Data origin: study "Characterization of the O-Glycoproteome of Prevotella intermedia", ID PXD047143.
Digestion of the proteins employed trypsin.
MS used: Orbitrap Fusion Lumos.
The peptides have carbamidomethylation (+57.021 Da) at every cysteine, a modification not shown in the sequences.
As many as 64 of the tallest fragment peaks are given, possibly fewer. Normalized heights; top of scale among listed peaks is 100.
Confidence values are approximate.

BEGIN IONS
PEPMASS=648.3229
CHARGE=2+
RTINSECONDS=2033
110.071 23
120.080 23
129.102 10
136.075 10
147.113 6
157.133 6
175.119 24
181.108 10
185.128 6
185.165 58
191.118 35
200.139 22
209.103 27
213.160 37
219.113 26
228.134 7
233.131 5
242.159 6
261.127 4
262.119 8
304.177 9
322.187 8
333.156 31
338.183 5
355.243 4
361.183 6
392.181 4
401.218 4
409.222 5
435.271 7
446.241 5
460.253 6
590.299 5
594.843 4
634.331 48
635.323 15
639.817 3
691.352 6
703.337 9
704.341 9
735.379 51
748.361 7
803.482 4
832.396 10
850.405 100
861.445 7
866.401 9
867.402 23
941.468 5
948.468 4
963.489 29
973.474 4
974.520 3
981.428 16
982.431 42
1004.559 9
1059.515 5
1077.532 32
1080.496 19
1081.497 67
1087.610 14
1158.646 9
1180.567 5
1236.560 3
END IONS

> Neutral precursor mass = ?
M = (m/z − 1.00728) × 2 = 1294.631 Da.

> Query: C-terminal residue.
Arginine (R)

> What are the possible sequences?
{"AFNIDTPQAYR": "99%"}

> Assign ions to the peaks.
850.405 -> y7, 735.379 -> y6, 634.331 -> y5, 191.118 -> a2, 1077.532 -> y9, 333.156 -> b3, 963.489 -> y8, 219.113 -> b2, 175.119 -> y1, 120.080 -> immonium F, 200.139 -> NI-CO internal, 832.396 -> y7-H2O, 136.075 -> immonium Y, 262.119 -> FN internal, 228.134 -> NI internal, 338.183 -> y2, 1059.515 -> y9-H2O, 446.241 -> b4, 409.222 -> y3
Likely interfering peptide: LVVDYNEVADR (2+, m/z 646.83): 213.160 -> b2, 361.183 -> y3, 460.253 -> y4, 703.337 -> y6, 866.401 -> y7, 981.428 -> y8, 1080.496 -> y9